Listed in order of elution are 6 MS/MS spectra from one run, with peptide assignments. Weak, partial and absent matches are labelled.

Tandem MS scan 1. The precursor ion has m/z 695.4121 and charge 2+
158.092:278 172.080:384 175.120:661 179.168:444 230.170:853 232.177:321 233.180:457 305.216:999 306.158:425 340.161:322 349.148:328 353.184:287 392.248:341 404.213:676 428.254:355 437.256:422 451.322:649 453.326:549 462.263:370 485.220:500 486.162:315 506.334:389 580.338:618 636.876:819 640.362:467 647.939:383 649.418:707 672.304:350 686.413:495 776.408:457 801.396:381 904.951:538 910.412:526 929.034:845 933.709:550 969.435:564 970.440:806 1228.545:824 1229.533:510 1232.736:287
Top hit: [TMTpro]-SFTTPTK[TMTpro]
Probability correct: 90%
Alternatives: -
Modifications: a TMTpro tag on the N-terminus and a TMTpro tag on K7
Monoisotopic mass: 1388.8161 Da
Mass error: -4.6 ppm
Residues the ladder does not order: F2-T3, P5-T6
Annotated peaks: 451.32 y1, 649.42 y3, 392.25 b1, 640.36 b3, 686.41 parent-H2O^2, 305.22 tag ion

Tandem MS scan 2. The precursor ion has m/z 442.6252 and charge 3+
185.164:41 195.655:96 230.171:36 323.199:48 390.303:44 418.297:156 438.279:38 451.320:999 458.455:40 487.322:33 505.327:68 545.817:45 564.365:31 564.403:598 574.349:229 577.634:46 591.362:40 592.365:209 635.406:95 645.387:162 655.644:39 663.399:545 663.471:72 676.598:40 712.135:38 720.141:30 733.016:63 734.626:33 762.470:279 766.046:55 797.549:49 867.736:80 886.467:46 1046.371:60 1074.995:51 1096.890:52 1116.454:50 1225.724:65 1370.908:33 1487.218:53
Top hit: [TMTpro]-ISSAVLK[TMTpro]
Probability correct: 99%
Alternatives: -
Modifications: a TMTpro tag on the N-terminus and a TMTpro tag on K7
Monoisotopic mass: 1324.8575 Da
Mass error: -2.8 ppm
Protein: NADH dehydrogenase [ubiquinone] 1 alpha subcomplex subunit 8 (NDUFA8, P51970)
Residues the ladder does not order: none
Annotated peaks: 451.32 y1, 564.40 y2, 663.47 y3, 418.30 b1, 505.33 b2, 592.37 b3, 663.40 b4, 762.47 b5, 487.32 b2-H2O, 574.35 b3-H2O, 645.39 b4-H2O, 390.30 a1, 564.37 a3, 635.41 a4

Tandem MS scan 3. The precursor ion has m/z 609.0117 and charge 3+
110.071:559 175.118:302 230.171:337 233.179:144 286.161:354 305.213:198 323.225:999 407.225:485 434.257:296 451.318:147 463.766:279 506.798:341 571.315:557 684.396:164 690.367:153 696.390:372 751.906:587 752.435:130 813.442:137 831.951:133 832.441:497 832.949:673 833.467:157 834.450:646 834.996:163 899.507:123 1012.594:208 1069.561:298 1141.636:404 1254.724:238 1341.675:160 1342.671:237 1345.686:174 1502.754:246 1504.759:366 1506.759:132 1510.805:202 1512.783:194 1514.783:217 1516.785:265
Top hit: [TMTpro]-LHEEIDRVIGPSR
Probability correct: 90%
Alternatives: -
Modifications: a TMTpro tag on the N-terminus
Monoisotopic mass: 1824.0178 Da
Mass error: -2.5 ppm
Protein: Cytochrome P450 2E1 (CYP2E1, P05181)
Residues the ladder does not order: L1-E3, D6-S12
Annotated peaks: 175.12 y1, 899.51 y8, 1012.59 y9, 506.80 y9^2, 1141.64 y10, 571.32 y10^2, 684.40 b3, 813.44 b4, 407.23 b4^2, 463.77 b5^2, 696.39 b9-H2O^2, 110.07 immonium H, 305.21 tag ion

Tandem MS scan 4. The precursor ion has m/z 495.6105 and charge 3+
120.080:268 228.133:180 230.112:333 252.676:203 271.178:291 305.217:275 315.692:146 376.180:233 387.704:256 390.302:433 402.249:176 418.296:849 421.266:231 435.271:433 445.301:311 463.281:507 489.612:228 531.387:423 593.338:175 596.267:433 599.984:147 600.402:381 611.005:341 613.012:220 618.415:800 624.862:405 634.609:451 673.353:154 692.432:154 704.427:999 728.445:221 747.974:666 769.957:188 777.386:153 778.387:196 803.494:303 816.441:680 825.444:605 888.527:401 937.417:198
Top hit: [TMTpro]-LLC[Carbamidomethyl]SNSAFLR
Probability correct: 90%
Alternatives: -
Modifications: a TMTpro tag on the N-terminus and carbamidomethylation on C3
Monoisotopic mass: 1483.8142 Da
Mass error: -3.0 ppm
Protein: NEDD8-activating enzyme E1 regulatory subunit (NAE1, Q13564)
Residues the ladder does not order: C3-N5, S6-A7, F8-R10
Annotated peaks: 435.27 y3, 593.34 y5, 418.30 b1, 531.39 b2, 271.18 y2-NH3, 777.39 y7-NH3, 937.42 y8-NH3, 390.30 a1, 489.61 parent-H2O^3, 120.08 immonium F

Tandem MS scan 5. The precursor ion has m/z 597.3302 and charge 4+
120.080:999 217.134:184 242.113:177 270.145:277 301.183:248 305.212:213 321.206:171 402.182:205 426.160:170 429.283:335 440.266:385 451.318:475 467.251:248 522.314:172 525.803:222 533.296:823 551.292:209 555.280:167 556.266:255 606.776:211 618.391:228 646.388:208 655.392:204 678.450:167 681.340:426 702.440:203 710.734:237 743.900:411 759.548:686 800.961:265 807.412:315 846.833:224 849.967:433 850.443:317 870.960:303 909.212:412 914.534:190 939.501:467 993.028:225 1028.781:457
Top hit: [TMTpro]-NNLC[Carbamidomethyl]PSGSNIISNLFK[TMTpro]
Probability correct: 60%
Alternatives: -
Annotated peaks: 451.32 y1, 870.96 y13^2, 533.30 b2, 646.39 b3, 618.39 a3, 242.11 int(PSG), 120.08 immonium F, 305.21 tag ion

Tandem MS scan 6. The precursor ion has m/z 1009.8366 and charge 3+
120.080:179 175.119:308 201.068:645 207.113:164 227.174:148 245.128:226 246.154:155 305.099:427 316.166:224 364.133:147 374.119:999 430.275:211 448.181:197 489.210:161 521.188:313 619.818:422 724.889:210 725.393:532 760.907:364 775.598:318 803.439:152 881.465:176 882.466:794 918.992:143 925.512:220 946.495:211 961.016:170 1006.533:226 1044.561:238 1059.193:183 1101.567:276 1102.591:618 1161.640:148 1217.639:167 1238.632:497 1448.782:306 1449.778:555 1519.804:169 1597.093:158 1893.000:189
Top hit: [Acetyl]-MMSFGGADALLGAPFAPLHGGGSLHYALAR
Probability correct: 90%
Alternatives: -
Modifications: acetylation on the N-terminus
Monoisotopic mass: 3026.4895 Da
Mass error: -0.5 ppm
Protein: Neurofilament heavy polypeptide (NEFH, P12036)
Residues the ladder does not order: M1-M2, S3-L11, G12-A13, P14-F15, P17-L18, G21-Y26, A27-L28
Annotated peaks: 175.12 y1, 246.15 y2, 430.28 y4, 1044.56 y10, 1101.57 y11, 1238.63 y12, 619.82 y12^2, 1448.78 y14, 724.89 y14^2, 1519.80 y15, 882.47 y17^2, 946.50 y19^2, 305.10 b2, 374.12 b3-H2O, 521.19 b4-H2O, 364.13 a3, 227.17 int(LL), 245.13 int(PF), 316.17 int(APF), 120.08 immonium F

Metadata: The sample was obtained from Homo sapiens. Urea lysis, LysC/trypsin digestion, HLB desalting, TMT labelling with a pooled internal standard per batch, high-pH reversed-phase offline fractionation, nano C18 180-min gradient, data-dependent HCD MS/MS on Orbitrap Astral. The sample: run type: fraction series; material: spinal cord tissue; extract: high-pH reversed-phase peptide fraction; fraction: 23. The proteins underwent trypsin digestion. Acquisition: HCD on Orbitrap Astral.